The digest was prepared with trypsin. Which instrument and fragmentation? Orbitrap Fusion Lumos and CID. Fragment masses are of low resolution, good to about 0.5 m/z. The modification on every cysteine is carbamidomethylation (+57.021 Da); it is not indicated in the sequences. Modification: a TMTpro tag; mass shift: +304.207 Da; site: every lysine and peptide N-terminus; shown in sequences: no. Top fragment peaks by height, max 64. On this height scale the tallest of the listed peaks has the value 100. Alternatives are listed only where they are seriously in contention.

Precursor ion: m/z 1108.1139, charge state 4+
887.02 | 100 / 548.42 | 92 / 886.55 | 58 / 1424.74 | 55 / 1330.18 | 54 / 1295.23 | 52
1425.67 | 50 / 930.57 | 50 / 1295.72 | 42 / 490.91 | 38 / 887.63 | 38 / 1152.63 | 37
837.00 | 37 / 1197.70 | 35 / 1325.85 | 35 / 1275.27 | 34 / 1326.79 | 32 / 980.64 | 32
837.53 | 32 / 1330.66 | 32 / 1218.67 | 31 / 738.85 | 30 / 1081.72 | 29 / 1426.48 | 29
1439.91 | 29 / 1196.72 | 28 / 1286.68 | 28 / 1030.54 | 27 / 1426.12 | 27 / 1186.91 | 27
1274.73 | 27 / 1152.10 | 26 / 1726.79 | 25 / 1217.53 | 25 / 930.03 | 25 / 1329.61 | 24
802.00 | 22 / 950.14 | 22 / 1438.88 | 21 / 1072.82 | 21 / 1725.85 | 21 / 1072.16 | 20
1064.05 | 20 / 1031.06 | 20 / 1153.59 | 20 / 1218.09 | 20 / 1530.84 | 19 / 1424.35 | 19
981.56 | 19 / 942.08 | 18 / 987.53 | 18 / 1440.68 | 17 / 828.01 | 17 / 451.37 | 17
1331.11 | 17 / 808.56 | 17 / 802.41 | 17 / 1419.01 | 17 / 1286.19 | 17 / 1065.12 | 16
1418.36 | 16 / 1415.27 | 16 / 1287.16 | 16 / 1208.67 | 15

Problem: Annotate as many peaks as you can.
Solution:
mz,ion
451.37,y1
548.42,y2
980.64,y3
490.91,y3^2
1196.72,y5
1325.85,y6
1438.88,y7
942.08,y11^2
1286.68,y19^2
1330.18,y20^2
1415.27,y22^2
808.56,b2
837.00,b12^2
886.55,b13^2
930.03,b14^2
987.53,b16^2
1030.54,b17^2
1152.10,b20^2
1217.53,b21^2
1439.91,b25^2
1072.16,b18-18^2
981.56,y3 isotope
1326.79,y6 isotope

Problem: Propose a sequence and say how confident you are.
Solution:
1. KAPGFGGFGSSAVSGGSTAAMITETIIETDKPK (high, 99%)

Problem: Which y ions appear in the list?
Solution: y1, y2, y3, y5, y6, y7, y11, y19, y20 and y22.